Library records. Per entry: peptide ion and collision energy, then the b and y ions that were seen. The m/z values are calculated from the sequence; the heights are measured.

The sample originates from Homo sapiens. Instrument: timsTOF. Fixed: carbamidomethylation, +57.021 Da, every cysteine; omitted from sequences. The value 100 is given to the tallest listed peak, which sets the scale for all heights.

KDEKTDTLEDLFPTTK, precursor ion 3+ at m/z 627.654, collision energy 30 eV
223.634	40	y4(2+)
349.208	21	y3
359.174	51	b6(2+)
373.172	20	b3
409.698	10	b7(2+)
411.224	50	y7(2+)
446.261	58	y4
466.240	33	b8(2+)
475.745	48	y8(2+)
501.267	27	b4
530.761	31	b9(2+)
588.275	21	b10(2+)
593.329	92	y5
602.314	14	b5
644.817	42	b11(2+)
706.413	25	y6
717.341	47	b6
718.351	30	b12(2+)
766.878	23	b13(2+)
818.389	38	b7
821.440	100	y7
867.925	51	b15(2+)
876.931	36	y15(2+)
931.473	25	b8
950.483	79	y8
1060.516	9	b9
1063.567	39	y9
1164.615	19	y10
1175.543	11	b10
1288.627	19	b11

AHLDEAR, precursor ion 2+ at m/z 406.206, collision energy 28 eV
209.103	29	b2
322.187	24	b3
375.199	24	y3
490.226	100	y4
603.310	88	y5
740.369	19	y6

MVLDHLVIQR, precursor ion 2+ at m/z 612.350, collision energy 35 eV
175.119	62	y1
303.178	26	y2
344.200	48	b3
416.262	39	y3
459.227	39	b4
515.330	43	y4
596.286	37	b5
628.414	85	y5
709.370	41	b6
765.473	37	y6
808.439	29	b7
880.500	45	y7
993.584	100	y8
1092.652	33	y9

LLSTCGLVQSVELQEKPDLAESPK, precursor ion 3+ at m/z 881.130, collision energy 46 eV
227.175	60	b2
314.207	6	b3
331.198	45	y3
460.240	78	y4
531.277	54	y5
557.293	54	y10(2+)
575.286	40	b5
632.307	94	b6
644.361	31	y6
742.386	43	y13(2+)
791.920	81	y14(2+)
835.436	31	y15(2+)
844.460	34	b8
856.441	100	y8
899.465	55	y16(2+)
948.999	63	y17(2+)
984.536	47	y9
1005.541	38	y18(2+)
1034.052	42	y19(2+)
1113.579	18	y10
1114.067	37	y20(2+)
1156.096	39	b21(2+)
1164.591	80	y21(2+)
1199.612	73	b22(2+)
1208.107	37	y22(2+)
1354.721	28	y12
1582.832	6	y14
1669.864	27	y15

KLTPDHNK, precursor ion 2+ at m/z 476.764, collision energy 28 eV
261.156	28	y2
398.215	26	y3
513.242	49	y4
555.314	32	b5
610.294	39	y5
692.373	40	b6
711.342	100	y6
806.416	84	b7
824.426	48	y7

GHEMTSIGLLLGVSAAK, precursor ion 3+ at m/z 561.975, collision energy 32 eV
289.187	70	y3
324.130	71	b3
376.219	22	y4
532.309	100	y6
643.250	42	b6
645.393	63	y7
756.334	27	b7
758.477	30	y8
769.406	24	b16(2+)
813.356	32	b8
926.440	56	b9
928.583	42	y10
1039.524	50	b10

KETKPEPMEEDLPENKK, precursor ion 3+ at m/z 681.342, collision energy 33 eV
308.177	59	y5(2+)
357.195	25	b6(2+)
359.193	31	b3
364.719	27	y6(2+)
389.251	10	y3
422.232	22	y7(2+)
471.242	35	b8(2+)
486.753	24	y8(2+)
487.287	48	b4
518.293	22	y4
535.763	45	b9(2+)
551.275	43	y9(2+)
600.284	11	b10(2+)
615.346	80	y5
657.798	24	b11(2+)
665.321	54	y11(2+)
713.383	41	b6
714.340	37	b12(2+)
728.430	59	y6
762.866	30	b13(2+)
778.369	32	y13(2+)
810.436	4	b7
827.387	21	b14(2+)
843.457	100	y7
884.409	19	b15(2+)
892.940	45	y15(2+)
941.476	13	b8
948.456	18	b16(2+)
957.462	38	y16(2+)
972.500	18	y8
1070.519	14	b9
1101.542	32	y9
1199.561	3	b10
1232.583	18	y10
1314.588	9	b11
1329.635	9	y11